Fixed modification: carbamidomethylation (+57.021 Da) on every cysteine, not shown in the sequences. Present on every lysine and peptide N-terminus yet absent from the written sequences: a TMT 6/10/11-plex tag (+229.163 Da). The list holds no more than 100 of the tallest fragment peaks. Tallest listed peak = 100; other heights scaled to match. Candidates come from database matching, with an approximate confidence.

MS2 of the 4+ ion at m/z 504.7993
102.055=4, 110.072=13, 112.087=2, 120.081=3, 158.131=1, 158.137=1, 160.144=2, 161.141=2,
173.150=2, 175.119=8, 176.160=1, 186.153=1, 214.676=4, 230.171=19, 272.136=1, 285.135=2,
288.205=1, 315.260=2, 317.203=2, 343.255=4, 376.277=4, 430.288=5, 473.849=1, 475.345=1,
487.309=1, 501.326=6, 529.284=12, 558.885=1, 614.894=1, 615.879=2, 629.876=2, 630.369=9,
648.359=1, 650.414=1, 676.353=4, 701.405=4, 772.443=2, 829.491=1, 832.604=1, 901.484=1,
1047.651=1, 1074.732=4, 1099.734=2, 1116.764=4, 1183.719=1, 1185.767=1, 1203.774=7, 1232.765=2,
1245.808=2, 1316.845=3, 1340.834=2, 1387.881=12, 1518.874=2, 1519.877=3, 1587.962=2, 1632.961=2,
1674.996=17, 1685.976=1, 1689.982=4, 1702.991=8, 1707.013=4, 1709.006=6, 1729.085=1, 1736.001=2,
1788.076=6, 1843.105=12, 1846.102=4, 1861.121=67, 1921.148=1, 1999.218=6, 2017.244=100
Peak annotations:
  376.277 y_1 +K
  475.345 y_2 +V
  832.604 y_3 +K
  1074.732 y_5 +EI
  1203.774 y_6 +E
  1340.834 y_7 +H
  317.203 b_1 +S
  529.284 b_3 +PD
  676.353 b_4 +F
  1185.767 y_6-H2O
  648.359 a_4
  102.055 imm(E)
  110.072 imm(H)
  120.081 imm(F)
  230.171 tag ion
Rank 1: SPDFHEEIKVK [probable, 90%]
Explained intensity: 19%; Cleavages seen: 8 of 10; From protein: Dedicator of cytokinesis protein 7 (DOCK7, Q96N67); Taxon: Homo sapiens; Neutral mass: 2015.168 Da; Residues whose order the peaks leave open: P2-D3, E7-I8

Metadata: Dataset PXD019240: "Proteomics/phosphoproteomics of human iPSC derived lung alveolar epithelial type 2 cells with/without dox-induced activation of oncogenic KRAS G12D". Species of origin: Homo sapiens. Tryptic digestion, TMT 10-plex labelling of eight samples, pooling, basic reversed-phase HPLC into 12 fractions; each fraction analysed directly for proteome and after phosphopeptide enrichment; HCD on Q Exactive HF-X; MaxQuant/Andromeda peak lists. Conditions of this sample: strain: iPSC line with NKX2-1 GFP and SFTPC tdTomato reporters; material: iPSC-derived alveolar epithelial type 2 cells; genotype: doxycycline-inducible KRAS G12D in AAVS1; extract: whole proteome; tmt mix: doxycycline vs vehicle. Digestion was done with trypsin. Acquired on Q Exactive HF-X. Fragment m/z values are singly charged equivalents where a charge could be assigned, and as recorded otherwise.